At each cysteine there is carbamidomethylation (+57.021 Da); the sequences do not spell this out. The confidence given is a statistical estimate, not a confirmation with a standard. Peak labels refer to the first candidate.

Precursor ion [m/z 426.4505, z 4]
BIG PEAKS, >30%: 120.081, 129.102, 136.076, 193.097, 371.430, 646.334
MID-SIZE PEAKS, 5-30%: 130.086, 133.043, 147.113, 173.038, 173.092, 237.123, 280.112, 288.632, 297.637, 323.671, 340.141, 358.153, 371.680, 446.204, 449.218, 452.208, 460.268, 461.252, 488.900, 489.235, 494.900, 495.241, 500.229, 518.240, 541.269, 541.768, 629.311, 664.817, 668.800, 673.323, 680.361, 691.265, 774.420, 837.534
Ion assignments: [(147.113, "y_1"), (646.334, "y_5"), (323.671, "y_5++"), (461.252, "y_7++"), (541.269, "y_8++"), (673.323, "y_10++"), (449.218, "y_10+++"), (494.900, "y_11+++"), (371.430, "y_11++++"), (358.153, "b_3"), (129.102, "y_1-H2O"), (130.086, "y_1-NH3"), (629.311, "y_5-NH3"), (340.141, "b_3-H2O"), (193.097, "a_2"), (500.229, "int PRMD"), (120.081, "immonium F"), (133.043, "immonium C(cam)"), (136.076, "immonium Y"), (371.680, "y_11++++ iso1"), (541.768, "y_8++ iso1")]
Best candidate: GYHTYCFKPRMDK, probability 0.99
Mods: only the fixed ones; Formula: C76H111N21O20S2; Precursor mass error: -1.6 ppm; Explained intensity: 71%; Bond coverage: 6 of 12; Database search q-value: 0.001; Observed mass: 1701.773 Da

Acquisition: Species: Trichoplusia ni. Recorded for this sample: strain: High Five cells; material: purified recombinant human UBR4/KCMF1/CALM1 complex with copurified insect proteins; extract: HisTrap affinity and size-exclusion purification. Digestion enzyme: trypsin. Mass spectrometer: Orbitrap Exploris 480. Fragmentation method: HCD.